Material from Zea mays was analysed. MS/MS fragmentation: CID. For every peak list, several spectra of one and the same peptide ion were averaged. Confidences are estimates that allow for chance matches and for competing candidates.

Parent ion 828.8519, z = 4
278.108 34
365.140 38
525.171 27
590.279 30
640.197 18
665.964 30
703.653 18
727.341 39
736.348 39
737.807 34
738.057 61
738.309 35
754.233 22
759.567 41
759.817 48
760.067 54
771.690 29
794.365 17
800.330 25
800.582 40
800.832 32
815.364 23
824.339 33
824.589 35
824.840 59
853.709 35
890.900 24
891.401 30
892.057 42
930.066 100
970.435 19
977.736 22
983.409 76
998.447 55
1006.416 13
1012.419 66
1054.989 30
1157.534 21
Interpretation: GGYSC[Carbamidomethyl]N[Deamidated]NDMGFLGSAGHDPLFYSHHSNVDR
Confidence: about even
Also possible: GGYSC[Carbamidomethyl]NN[Deamidated]DMGFLGSAGHDPLFYSHHSNVDR [about even]
Positional isomers that this scan does not fully resolve.
Matched peaks for the first candidate: 590.28 is y(5) | 727.34 is y(6) | 736.35 is y(12)(2+) | 890.90 is y(15)(2+) | 998.45 is y(18)(2+) | 665.96 is y(18)(3+) | 1054.99 is y(19)(2+) | 703.65 is y(19)(3+) | 771.69 is y(21)(3+) | 815.36 is y(22)(3+) | 853.71 is y(23)(3+) | 930.07 is y(25)(3+) | 983.41 is y(26)(3+) | 1012.42 is y(27)(3+) | 759.57 is y(27)(4+) | 800.33 is y(28)(4+) | 278.11 is b(3) | 365.14 is b(4) | 525.17 is b(5) | 640.20 is b(6) | 754.23 is b(7) | 824.34 is parent-H2O(4+) | 824.59 is parent-NH3(4+) | 759.82 is y(27)(4+) iso1 | 760.07 is y(27)(4+) iso2 | 800.58 is y(28)(4+) iso1 | 800.83 is y(28)(4+) iso2 | 824.84 is parent-NH3(4+) iso1 | 891.40 is y(15)(2+) iso1